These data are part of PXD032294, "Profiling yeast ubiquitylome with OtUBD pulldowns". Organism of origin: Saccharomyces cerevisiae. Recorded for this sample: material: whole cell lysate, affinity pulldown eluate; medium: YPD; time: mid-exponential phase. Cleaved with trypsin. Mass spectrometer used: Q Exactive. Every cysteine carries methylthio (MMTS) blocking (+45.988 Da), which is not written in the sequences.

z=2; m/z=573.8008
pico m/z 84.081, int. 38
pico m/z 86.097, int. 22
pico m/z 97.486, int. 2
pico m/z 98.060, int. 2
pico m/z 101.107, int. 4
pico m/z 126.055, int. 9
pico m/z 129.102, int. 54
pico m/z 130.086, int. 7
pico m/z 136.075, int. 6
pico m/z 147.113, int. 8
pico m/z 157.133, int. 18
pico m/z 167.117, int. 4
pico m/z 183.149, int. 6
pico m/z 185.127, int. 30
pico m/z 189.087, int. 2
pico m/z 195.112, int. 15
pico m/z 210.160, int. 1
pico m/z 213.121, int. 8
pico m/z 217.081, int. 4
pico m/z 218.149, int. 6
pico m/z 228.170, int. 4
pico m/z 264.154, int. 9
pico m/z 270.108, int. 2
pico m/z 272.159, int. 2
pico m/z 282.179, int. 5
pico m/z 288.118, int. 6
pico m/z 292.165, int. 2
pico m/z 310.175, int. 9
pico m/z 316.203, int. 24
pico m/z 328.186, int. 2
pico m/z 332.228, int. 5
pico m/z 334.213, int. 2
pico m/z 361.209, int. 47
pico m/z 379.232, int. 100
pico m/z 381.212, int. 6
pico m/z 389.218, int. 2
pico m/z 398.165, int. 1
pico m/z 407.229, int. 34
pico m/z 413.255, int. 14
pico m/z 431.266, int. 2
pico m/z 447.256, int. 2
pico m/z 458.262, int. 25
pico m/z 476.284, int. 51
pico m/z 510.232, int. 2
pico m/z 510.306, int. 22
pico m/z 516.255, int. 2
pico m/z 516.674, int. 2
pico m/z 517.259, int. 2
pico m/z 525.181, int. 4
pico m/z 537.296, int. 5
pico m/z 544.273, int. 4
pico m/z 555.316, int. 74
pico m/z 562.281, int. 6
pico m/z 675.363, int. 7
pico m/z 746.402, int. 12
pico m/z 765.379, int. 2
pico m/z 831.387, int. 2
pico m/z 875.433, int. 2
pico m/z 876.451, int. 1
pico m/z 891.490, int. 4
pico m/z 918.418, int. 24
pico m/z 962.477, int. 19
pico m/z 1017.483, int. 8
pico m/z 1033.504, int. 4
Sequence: LASEAIDDGKK [99%]
Modifications: none
Calculated mass: 1145.5928 Da
Error: -5.0 ppm
Explained intensity: 31%
Bonds covered: 9 of 10
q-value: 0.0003
Precursor neutral mass: 1145.587 Da
Order taken from the database: G9-K10
Fragment annotation: imm. K-NH3 (84.081), imm. L/I (86.097), imm. K (101.107), y1-H2O (129.102), y1-NH3 (130.086), y1 (147.113), a2 (157.133), b2-H2O (167.117), b2 (185.127), b3 (272.159), y3 (332.228), y4 (447.256), y10²⁺ (517.259), y5-H2O (544.273), y5 (562.281), y6 (675.363), y7 (746.402), y8 (875.433), y9 (962.477), y10 (1033.504)